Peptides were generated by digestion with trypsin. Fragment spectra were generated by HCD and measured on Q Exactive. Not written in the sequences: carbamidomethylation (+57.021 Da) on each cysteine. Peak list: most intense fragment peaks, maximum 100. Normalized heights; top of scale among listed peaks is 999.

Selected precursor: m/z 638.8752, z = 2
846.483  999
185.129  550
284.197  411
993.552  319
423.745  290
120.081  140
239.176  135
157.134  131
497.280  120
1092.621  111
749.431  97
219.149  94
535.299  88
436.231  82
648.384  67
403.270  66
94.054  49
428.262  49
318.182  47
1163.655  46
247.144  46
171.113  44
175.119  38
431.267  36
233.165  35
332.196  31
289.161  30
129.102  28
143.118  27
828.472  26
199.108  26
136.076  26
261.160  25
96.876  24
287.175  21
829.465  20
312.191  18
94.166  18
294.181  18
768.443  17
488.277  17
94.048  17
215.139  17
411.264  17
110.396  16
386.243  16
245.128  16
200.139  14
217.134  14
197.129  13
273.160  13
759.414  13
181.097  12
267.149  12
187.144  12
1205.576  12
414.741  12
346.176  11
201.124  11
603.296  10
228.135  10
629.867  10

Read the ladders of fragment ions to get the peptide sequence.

Precursor (2+) at m/z 638.8752: neutral mass 1275.736 Da.

y-ion ladder, read starting at the C-terminus, from H2O plus a proton (19.018):
y1 175.119: +156.101 = R
y? 289.161: +114.042 = possibly N, or G + G
y? 436.231: +147.070 = F
y? 535.299: +99.068 = V
y? 648.384: +113.085 = L/I
y? 749.431: +101.047 = T
y? 846.483: +97.052 = P
y? 993.552: +147.069 = F
y? 1092.621: +99.069 = V
y? 1163.655: +71.034 = A
Spacing between the final y ion and MH+: 113.09 = L/I

From the N-terminus, the b series, with one proton (1.007) as its origin:
b2 185.129: +184.122 = a gap, perhaps A + L/I
b3 284.197: +99.068 = V
b4 431.267: +147.070 = F

So far the sequence reads LAVFPTLVF<gap 114.042>R, with masses in place of the unread parts. Each L may be isoleucine.

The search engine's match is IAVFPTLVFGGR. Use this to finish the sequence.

The gap of 114.042 is GG, calculated 114.043.
Whole peptide: calculated 1275.734 Da, measured 1275.736.

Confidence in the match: almost certain
Matched peaks: 846.483 y8, 185.129 b2, 284.197 b3, 993.552 y9, 423.745 y8^2, 120.081 immonium F, 157.134 a2, 497.280 y9^2, 1092.621 y10, 749.431 y7, 219.149 internal VF-CO, 535.299 y5, 436.231 y4, 648.384 y6, 403.270 a4, 318.182 internal AVF, 1163.655 y11, 247.144 internal VF, 171.113 internal AV, 175.119 y1, 431.267 b4, 289.161 y3, 143.118 internal AV-CO, 828.472 y8-H2O, 199.108 internal PT, 829.465 y8-NH3, 312.191 internal PTL, 294.181 internal PTL-H2O, 488.277 y9-H2O^2, 215.139 internal TL, 411.264 internal PTLV, 245.128 internal FP, 217.134 internal FP-CO, 197.129 internal TL-H2O, 181.097 internal PT-H2O, 187.144 internal TL-CO, 414.741 y8-H2O^2, 346.176 internal FPT, 629.867 parent-H2O^2